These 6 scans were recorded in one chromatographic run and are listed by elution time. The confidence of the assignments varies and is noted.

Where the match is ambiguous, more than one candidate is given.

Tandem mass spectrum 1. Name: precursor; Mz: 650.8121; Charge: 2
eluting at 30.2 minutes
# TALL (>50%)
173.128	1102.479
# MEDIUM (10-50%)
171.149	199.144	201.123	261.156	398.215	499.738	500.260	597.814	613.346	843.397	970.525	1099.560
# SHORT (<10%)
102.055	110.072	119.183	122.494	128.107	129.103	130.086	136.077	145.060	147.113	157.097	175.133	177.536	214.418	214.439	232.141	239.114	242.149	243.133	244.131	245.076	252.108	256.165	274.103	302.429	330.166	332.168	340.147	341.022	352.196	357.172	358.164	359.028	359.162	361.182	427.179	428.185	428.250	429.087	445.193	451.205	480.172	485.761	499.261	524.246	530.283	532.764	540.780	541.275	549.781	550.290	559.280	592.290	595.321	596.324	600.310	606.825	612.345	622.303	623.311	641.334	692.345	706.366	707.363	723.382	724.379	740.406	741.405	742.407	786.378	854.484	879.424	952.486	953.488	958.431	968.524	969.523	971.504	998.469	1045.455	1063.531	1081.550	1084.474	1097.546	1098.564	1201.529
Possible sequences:
1. VVGSDGYVYEGR [0.99]
Modifications: none
Precursor mass error: +0.1 ppm
Bond coverage: 9 of 11
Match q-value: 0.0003
Taxon: Homo sapiens
Observed mass: 1299.610 Da
Order not fixed by the main ion series: G11-R12
Marked peaks: E immonium at 102.055, Y immonium at 136.077, a2 at 171.149, b2 at 199.144, y2 at 232.141, int VGS at 244.131, b3 at 256.165, y3 at 361.182, y4 at 524.246, y5 at 623.311, y6 at 786.378, y7 at 843.397, y8 at 958.431, y9 at 1045.455, y10-H2O at 1084.474, y10 at 1102.479

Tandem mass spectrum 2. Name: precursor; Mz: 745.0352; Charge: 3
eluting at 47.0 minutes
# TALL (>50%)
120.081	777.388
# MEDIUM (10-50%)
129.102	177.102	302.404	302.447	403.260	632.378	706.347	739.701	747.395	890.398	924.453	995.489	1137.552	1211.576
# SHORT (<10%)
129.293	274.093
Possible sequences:
1. RLYGSEAFATDFQDSAAAK[+57.0215]K [0.35]
2. anything else [0.65]
Observed mass: 2232.084 Da
Marked peaks: F immonium at 120.081, y1-H2O at 129.102, y3 at 403.260, y6 at 632.378, b6 at 706.347, y7 at 747.395, b7 at 777.388, b8 at 924.453, b9 at 995.489, y10 at 1137.552, b11 at 1211.576

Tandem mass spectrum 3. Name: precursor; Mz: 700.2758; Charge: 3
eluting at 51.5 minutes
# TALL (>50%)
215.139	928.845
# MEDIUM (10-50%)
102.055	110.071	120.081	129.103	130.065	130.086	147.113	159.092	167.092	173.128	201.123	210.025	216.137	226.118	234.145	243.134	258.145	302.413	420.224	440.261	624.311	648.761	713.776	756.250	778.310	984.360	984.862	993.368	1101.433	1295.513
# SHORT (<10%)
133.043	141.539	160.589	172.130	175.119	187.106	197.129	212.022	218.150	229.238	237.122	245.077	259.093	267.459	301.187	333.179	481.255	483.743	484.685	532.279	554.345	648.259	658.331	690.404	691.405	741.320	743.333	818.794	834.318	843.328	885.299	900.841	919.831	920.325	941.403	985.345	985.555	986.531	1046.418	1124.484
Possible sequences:
1. IEGDEEMH[+57.0215]C[+57.0215]SDDGFWSK [0.90]
Modifications: carbamidomethylation on H8 and carbamidomethylation on C9
Precursor mass error: +0.5 ppm
Bond coverage: 11 of 16
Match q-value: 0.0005
Taxon: Homo sapiens
Observed mass: 2097.806 Da
Order not fixed by the main ion series: G3-E5, S10-D12, G13-F14
Marked peaks: E immonium at 102.055, H immonium at 110.071, F immonium at 120.081, y1-H2O at 129.103, y1-NH3 at 130.086, C(cam) immonium at 133.043, y1 at 147.113, W immonium at 159.092, a2 at 215.139, y2-H2O at 216.137, y2 at 234.145, b2 at 243.134, int DE at 245.077, int EE at 259.093, y3 at 420.224, y5 at 624.311, y10^2 at 648.259, y10^2 13C at 648.761, y11^2 at 713.776, y12^2 at 778.310, y13-NH3^2 at 834.318, y15-H2O^2 at 919.831, y15-NH3^2 at 920.325, y15^2 at 928.845, y8 at 941.403, y16-H2O^2 at 984.360, y16-NH3^2 at 984.862, y16^2 at 993.368, y9 at 1101.433, y10 at 1295.513

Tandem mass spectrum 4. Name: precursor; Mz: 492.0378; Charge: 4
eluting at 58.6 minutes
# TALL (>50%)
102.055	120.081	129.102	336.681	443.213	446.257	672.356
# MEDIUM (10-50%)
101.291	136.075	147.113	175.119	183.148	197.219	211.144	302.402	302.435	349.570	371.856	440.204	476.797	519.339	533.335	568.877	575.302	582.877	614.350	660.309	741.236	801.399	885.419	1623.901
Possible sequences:
1. K[+57.0215]DTVIKPLLVEPEGLEK [0.40]
2. KD[+57.0215]TVIKPLLVEPEGLEK [0.15]
3. KDTVIK[+57.0215]PLLVEPEGLEK [0.10]
4. anything else [0.35]
Same sequence; the site is what is uncertain.
Observed mass: 1964.122 Da
Marked peaks under the best match: E immonium at 102.055, y1-H2O at 129.102, y1 at 147.113, int PL-CO at 183.148, int PL at 211.144, y6^2 at 336.681, y4 at 446.257, b8^2 at 476.797, b9^2 at 533.335, y5 at 575.302, b10^2 at 582.877, b5 at 614.350, y6 at 672.356, y7 at 801.399

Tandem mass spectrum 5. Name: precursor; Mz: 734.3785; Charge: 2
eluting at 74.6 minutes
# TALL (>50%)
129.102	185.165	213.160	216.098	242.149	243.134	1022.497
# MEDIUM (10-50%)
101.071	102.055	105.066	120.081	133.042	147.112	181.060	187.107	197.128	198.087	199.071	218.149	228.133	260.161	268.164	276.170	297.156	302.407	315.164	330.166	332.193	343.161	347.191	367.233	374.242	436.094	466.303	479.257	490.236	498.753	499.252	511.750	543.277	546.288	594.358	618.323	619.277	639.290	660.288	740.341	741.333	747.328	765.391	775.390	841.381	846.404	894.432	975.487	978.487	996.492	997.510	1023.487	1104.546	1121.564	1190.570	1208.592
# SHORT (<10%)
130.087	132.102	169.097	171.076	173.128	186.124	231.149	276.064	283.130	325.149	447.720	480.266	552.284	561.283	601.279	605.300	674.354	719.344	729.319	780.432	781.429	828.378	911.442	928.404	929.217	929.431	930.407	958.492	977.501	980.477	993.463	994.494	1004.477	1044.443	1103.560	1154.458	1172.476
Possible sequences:
1. KFPSGTFEQVSQL [0.99]
Modifications: none
Precursor mass error: +1.3 ppm
Bond coverage: 8 of 12
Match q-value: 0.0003
Taxon: Homo sapiens
Observed mass: 1466.742 Da
Order not fixed by the main ion series: K1-F2, P3-T6
Marked peaks: Q immonium at 101.071, E immonium at 102.055, F immonium at 120.081, y1 at 132.102, y2-H2O at 242.149, y2-NH3 at 243.134, y2 at 260.161, b2 at 276.170, int QVS-H2O at 297.156, int QVS at 315.164, y3-NH3 at 330.166, int PSGT at 343.161, y3 at 347.191, b8^2 at 447.720, b9^2 at 511.750, b10-H2O^2 at 552.284, b10^2 at 561.283, b6 at 618.323, b7 at 765.391, b8 at 894.432, a9 at 994.494, b9-H2O at 1004.477, b9 at 1022.497, b10 at 1121.564, b11-H2O at 1190.570, b11 at 1208.592

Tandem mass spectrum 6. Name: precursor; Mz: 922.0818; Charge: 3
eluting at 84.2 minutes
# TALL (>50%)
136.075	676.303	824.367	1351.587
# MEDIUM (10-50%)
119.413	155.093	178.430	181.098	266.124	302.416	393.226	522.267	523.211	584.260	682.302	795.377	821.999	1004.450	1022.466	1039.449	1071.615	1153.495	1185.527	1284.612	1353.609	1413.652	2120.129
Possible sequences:
1. HQPQE[+57.0215]FPTYVEPTNDEIC[+57.0215]EAFR [0.65]
2. anything else [0.35]
Observed mass: 2763.224 Da
Marked peaks: Y immonium at 136.075, b2 at 266.124, y3 at 393.226, y4 at 522.267, b9-H2O^2 at 584.260, y11^2 at 676.303, y5 at 682.302, y6 at 795.377, b6 at 824.367, b8-H2O at 1004.450, b8 at 1022.466, y8 at 1039.449, y9 at 1153.495, b9 at 1185.527, b10 at 1284.612, y11 at 1351.587, b11 at 1413.652

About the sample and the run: The sample was prepared from Homo sapiens. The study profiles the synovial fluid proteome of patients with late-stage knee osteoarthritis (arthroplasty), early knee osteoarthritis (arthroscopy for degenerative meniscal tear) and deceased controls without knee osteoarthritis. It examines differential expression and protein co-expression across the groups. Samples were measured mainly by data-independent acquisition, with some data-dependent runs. Experimental condition: material: synovial fluid; clinical group: knee osteoarthritis. For digestion, trypsin was used. Instrument: Q Exactive HF-X (fragmentation by HCD).